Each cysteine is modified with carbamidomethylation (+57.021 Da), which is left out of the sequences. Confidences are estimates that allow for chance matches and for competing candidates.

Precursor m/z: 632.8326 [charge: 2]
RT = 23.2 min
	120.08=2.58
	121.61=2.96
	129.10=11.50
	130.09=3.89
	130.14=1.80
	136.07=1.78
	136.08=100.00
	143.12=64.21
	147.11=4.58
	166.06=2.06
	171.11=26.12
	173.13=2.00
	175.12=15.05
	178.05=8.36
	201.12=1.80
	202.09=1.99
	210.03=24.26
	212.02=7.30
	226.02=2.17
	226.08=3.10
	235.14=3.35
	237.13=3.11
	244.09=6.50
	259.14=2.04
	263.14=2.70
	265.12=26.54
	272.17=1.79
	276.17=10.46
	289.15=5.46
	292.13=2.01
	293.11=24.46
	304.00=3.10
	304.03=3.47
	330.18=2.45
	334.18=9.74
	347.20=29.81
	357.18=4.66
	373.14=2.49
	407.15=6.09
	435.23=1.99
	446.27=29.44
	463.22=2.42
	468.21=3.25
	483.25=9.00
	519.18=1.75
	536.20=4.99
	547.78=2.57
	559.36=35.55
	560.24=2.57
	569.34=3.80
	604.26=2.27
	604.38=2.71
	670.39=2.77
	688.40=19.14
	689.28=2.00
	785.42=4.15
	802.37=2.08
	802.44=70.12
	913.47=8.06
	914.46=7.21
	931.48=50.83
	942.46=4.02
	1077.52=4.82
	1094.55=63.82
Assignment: AVYENELVATR, probability 99%
PTMs: none
Molecular formula: C55H89N15O19
Monoisotopic mass: 1263.6459 Da
Bonds covered: 9 of 10
Species: Homo sapiens
Order not shown by the fragments: A1-V2
Peak identities:
mz,ion
136.08,immonium Y
143.12,a2
171.11,b2
175.12,y1
226.08,int. EN-H2O
235.14,int. VY-CO
244.09,int. EN
259.14,y2-NH3
263.14,int. VY
265.12,int. YE-CO
276.17,y2
293.11,int. YE
330.18,y3-NH3
334.18,b3
347.20,y3
357.18,int. NEL
373.14,int. ENE
407.15,int. YEN
435.23,a4
446.27,y4
463.22,b4
536.20,int. YENE
547.78,y9²⁺
559.36,y5
560.24,b5-NH3
670.39,y6-H2O
688.40,y6
689.28,b6-NH3
785.42,y7-NH3
802.44,y7
913.47,y8-H2O
914.46,y8-NH3
931.48,y8
1077.52,y9-NH3
1094.55,y9

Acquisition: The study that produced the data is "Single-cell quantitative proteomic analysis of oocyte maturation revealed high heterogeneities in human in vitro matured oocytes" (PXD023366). Sample organism: Homo sapiens. Single-cell label-free proteomics compared human oocytes at the germinal vesicle (immature) stage with metaphase II oocytes matured in vitro or in vivo, to describe protein changes during maturation and heterogeneity of in vitro matured oocytes. Several oocytes were often taken from the same donor. Sample conditions: material: oocyte (single cell); time: germinal vesicle stage; treatment: none (immature). The enzyme used for digestion was trypsin. Instrument = Q Exactive HF; fragmentation = HCD.